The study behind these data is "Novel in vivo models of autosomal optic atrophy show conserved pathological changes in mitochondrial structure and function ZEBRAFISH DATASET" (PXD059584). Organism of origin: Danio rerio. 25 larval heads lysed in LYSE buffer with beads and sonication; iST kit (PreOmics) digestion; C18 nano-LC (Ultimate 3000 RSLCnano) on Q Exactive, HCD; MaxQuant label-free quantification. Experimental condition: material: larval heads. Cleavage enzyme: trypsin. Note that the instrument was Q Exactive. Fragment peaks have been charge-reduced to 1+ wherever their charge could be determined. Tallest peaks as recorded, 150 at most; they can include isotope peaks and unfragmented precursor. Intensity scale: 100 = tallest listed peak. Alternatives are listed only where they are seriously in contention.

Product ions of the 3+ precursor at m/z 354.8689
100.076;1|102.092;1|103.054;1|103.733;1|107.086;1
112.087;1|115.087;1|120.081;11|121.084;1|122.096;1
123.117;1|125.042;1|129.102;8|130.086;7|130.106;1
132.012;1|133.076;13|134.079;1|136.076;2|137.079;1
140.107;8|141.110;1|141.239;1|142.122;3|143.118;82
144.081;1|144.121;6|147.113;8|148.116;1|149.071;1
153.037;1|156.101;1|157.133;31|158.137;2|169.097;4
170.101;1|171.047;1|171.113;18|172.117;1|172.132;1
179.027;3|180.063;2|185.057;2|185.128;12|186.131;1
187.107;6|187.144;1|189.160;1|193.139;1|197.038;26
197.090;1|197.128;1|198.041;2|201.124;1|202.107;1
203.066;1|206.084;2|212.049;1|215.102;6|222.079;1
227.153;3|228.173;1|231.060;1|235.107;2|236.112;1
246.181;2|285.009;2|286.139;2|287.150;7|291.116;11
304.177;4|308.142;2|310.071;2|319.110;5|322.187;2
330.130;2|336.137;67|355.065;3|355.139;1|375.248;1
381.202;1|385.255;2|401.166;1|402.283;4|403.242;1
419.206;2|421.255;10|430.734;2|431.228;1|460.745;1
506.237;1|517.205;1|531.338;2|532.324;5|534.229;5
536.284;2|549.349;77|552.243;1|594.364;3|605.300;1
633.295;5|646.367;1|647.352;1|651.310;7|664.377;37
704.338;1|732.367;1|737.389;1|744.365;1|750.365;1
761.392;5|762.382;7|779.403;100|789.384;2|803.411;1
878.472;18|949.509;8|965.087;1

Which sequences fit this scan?
LAVDDFRVK
Reliability: secure

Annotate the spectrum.
* 147.113 = y1
* 246.181 = y2
* 402.283 = y3
* 549.349 = y4
* 664.377 = y5
* 779.403 = y6
* 878.472 = y7
* 949.509 = y8
* 185.128 = b2
* 129.102 = y1-H2O
* 130.086 = y1-NH3
* 385.255 = y3-NH3
* 531.338 = y4-H2O
* 532.324 = y4-NH3
* 646.367 = y5-H2O
* 647.352 = y5-NH3
* 761.392 = y6-H2O
* 762.382 = y6-NH3
* 381.202 = y6-H2O(2+)
* 430.734 = y7-H2O(2+)
* 431.228 = y7-NH3(2+)
* 157.133 = a2
* 143.118 = internal-AV-CO
* 171.113 = internal-AV
* 187.107 = internal-VD-CO
* 203.066 = internal-DD-CO
* 215.102 = internal-VD
* 231.060 = internal-DD
* 286.139 = internal-AVD
* 304.177 = internal-FR
* 330.130 = internal-VDD
* 401.166 = internal-AVDD
* 403.242 = internal-FRV
* 419.206 = internal-DFR
* 534.229 = internal-DDFR
* 112.087 = immonium R-NH3
* 120.081 = immonium F
* 121.084 = immonium F M+1
* 130.106 = y1-H2O M+1
* 144.121 = internal-AV-CO M+1
* 148.116 = y1 M+1
* 158.137 = a2 M+1
* 172.117 = internal-AV M+1
* 186.131 = b2 M+1